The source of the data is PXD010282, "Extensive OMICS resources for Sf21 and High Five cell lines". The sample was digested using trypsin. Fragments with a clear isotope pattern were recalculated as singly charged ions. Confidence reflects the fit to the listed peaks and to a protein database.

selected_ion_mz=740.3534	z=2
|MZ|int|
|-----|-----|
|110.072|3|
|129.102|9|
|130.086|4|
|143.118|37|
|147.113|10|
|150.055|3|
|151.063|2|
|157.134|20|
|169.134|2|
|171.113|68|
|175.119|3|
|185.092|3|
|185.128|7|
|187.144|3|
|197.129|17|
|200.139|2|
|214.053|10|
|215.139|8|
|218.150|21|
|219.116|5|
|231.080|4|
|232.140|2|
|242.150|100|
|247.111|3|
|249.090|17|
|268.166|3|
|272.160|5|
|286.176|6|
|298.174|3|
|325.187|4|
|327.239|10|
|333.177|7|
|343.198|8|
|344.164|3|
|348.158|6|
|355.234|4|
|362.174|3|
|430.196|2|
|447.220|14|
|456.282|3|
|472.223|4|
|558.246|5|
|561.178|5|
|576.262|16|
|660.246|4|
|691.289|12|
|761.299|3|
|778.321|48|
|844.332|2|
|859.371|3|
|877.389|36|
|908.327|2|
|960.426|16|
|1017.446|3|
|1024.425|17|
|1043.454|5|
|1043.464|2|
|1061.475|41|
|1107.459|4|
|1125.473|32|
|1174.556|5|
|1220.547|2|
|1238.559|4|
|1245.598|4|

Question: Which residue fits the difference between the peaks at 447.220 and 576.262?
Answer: Between the peaks lies a gap of 129.042, matching glutamate (E), for which the residue mass is 129.043.

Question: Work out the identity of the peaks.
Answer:
* 129.102 = y1-H2O
* 130.086 = y1-NH3
* 143.118 = a2
* 147.113 = y1
* 157.134 = internal LA-CO
* 171.113 = b2
* 185.128 = internal LA
* 187.144 = internal IT-CO
* 197.129 = internal IT-H2O
* 200.139 = y2-H2O
* 215.139 = internal IT
* 218.150 = y2
* 219.116 = internal M[+15.9949]V-CO
* 231.080 = internal TM[+15.9949]-H2O
* 242.150 = b3
* 247.111 = internal M[+15.9949]V
* 249.090 = internal TM[+15.9949]
* 268.166 = internal AIT-H2O
* 286.176 = internal AIT
* 327.239 = a4
* 333.177 = y3
* 344.164 = internal ITM[+15.9949]-H2O
* 348.158 = internal TM[+15.9949]V
* 355.234 = b4
* 362.174 = internal ITM[+15.9949]
* 430.196 = y4-NH3
* 447.220 = y4
* 456.282 = b5
* 576.262 = y5
* 691.289 = y6
* 761.299 = y7-NH3
* 778.321 = y7
* 859.371 = y8-H2O
* 877.389 = y8
* 960.426 = y9-CH4SO
* 1024.425 = y9
* 1061.475 = y10-CH4SO
* 1107.459 = y10-H2O
* 1125.473 = y10
* 1174.556 = y11-CH4SO
* 1220.547 = y11-H2O
* 1238.559 = y11
* 1245.598 = y12-CH4SO

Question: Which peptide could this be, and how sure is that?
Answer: GLAITM[+15.9949]VSDENDAK, 0.99